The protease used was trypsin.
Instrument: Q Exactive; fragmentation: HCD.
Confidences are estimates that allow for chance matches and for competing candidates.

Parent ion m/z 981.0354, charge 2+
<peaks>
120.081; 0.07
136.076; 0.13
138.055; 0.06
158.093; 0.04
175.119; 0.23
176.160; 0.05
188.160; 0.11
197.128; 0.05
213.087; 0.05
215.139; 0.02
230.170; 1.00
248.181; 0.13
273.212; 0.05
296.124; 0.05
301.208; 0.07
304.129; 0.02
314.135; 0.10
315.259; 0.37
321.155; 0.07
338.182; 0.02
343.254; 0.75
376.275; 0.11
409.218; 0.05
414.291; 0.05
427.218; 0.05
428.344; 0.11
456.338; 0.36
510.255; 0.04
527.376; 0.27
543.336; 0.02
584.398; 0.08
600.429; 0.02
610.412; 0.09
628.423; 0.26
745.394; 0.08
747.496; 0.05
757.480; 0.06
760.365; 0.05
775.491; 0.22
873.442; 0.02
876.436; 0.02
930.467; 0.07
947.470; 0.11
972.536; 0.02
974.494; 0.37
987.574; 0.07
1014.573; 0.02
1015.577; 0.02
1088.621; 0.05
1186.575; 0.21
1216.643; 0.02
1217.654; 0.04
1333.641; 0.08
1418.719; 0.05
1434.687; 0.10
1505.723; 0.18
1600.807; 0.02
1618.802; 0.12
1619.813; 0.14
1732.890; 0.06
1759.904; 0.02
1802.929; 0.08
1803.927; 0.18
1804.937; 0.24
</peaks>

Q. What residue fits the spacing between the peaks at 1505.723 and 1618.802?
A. Measured gap 113.079 versus residue mass 113.084: a match to leucine or isoleucine (L/I).

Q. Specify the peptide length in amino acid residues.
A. Residue count: 15.

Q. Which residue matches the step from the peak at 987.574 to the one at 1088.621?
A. That is a gap of 101.047, so it matches threonine (T) (residue mass 101.048).

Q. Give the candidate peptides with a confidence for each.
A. (tmt)-LIATFPDTLTYSAYR
Reliability: 0.99

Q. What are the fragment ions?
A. 175.119: y1; 338.182: y2; 409.218: y3; 760.365: y6; 873.442: y7; 974.494: y8; 1186.575: y10; 1333.641: y11; 1434.687: y12; 1505.723: y13; 1618.802: y14; 343.254: b1; 456.338: b2; 527.376: b3; 628.423: b4; 775.491: b5; 987.574: b7; 1088.621: b8; 158.093: y1-NH3; 321.155: y2-NH3; 1600.807: y14-H2O; 610.412: b4-H2O; 757.480: b5-H2O; 315.259: a1; 428.344: a2; 600.429: a4; 747.496: a5; 197.128: internal TL-H2O; 213.087: internal PD; 215.139: internal TL; 296.124: internal PDT-H2O; 314.135: internal PDT; 427.218: internal PDTL; 120.081: F immonium; 136.076: Y immonium; 230.170: tag ion; 1619.813: y14 isotope

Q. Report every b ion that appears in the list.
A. b1, b2, b3, b4, b5, b7 and b8.

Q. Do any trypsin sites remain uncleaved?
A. No, none.

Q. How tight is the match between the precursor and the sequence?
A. +2.7 ppm, based on a calculated m/z of 981.0327.

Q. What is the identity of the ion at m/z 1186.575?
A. The ion at m/z 1186.575 is y10, corresponding to the last 10 residues (PDTLTYSAYR), charge 1+.